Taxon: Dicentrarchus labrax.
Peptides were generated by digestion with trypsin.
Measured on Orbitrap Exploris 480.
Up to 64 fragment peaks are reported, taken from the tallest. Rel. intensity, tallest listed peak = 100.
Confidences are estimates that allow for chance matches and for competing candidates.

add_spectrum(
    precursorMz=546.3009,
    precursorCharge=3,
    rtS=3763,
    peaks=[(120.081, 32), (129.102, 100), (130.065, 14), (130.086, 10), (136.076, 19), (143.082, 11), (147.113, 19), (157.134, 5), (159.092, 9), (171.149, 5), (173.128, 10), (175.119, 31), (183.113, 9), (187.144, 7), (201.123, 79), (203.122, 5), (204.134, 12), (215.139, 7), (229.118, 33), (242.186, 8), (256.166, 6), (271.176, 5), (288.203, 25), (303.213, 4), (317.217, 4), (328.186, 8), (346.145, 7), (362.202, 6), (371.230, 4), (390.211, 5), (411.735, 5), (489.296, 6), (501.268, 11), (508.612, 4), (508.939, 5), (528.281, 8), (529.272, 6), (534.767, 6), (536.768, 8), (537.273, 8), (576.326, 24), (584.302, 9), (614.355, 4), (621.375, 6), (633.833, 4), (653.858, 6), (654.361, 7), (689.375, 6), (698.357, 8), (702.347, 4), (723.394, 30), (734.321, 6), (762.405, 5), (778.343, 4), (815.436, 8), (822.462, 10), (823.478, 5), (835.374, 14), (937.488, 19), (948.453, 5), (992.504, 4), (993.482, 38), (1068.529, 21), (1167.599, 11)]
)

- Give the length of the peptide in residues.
  Its length is 13 residues.

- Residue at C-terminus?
  R, arginine.

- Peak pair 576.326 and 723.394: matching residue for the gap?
  The difference is 147.068, which corresponds to phenylalanine (F), residue mass 147.068.

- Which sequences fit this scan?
  1. LKEVVMDVFSWKR - very high, 99%

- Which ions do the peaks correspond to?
  * 120.081 = imm. F
* 159.092 = imm. W
* 175.119 = y1
* 242.186 = b2
* 303.213 = y2
* 328.186 = internal-EVV
* 346.145 = internal-VMD
* 362.202 = y5++
* 371.230 = b3
* 411.735 = y6++
* 489.296 = y3
* 534.767 = y8++
* 576.326 = y4
* 584.302 = y9++
* 633.833 = y10++
* 698.357 = y11++
* 723.394 = y5
* 762.405 = y12++
* 815.436 = b7
* 822.462 = y6
* 937.488 = y7
* 1068.529 = y8
* 1167.599 = y9

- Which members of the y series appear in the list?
  y1, y2, y3, y4, y5, y6, y7, y8, y9, y10, y11 and y12.

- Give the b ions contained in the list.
  b2, b3 and b7.

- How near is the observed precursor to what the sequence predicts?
  Theoretical m/z = 546.3008, thus error = +0.1 ppm.